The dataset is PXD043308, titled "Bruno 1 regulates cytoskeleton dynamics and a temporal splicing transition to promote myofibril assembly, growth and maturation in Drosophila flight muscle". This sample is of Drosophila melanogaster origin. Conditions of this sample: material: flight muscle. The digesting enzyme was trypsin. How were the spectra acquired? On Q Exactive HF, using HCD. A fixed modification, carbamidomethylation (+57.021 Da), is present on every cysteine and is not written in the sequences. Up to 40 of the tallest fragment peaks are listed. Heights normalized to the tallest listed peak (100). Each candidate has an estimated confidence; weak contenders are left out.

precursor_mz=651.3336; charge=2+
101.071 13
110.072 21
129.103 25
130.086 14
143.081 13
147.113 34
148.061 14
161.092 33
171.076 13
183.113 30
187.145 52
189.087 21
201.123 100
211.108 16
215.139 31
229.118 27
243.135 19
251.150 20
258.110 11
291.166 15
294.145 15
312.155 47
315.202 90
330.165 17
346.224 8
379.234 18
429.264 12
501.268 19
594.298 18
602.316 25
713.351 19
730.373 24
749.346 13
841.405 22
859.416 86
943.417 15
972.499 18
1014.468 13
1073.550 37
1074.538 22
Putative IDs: {"EVTIEQTGEPAK": 0.99}
Modified residues: none | Elemental formula: C55H92N14O22 | Calculated mass: 1300.6511 Da | Cleavages seen: 8 of 11 | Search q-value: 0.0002 | Source protein: Heat shock protein 22 (Hsp22, P02515) | Taxon: Drosophila melanogaster | Order not fixed by the main ion series: E1-V2, G8-E9, P10-A11
Marked peaks:
ion	m/z
a2	201.123
y3	315.202
y8	859.416
internal-TI-CO	187.145
b3-H2O	312.155
y10	1073.550
y1	147.113
internal-TI	215.139
b2	229.118
y1-H2O	129.103
y6	602.316
y7	730.373
y5	501.268
internal-IE	243.135
y7-NH3	713.351
y9	972.499
b3	330.165
b2-H2O	211.108
y1-NH3	130.086
Imm-Q	101.071
internal-EQ	258.110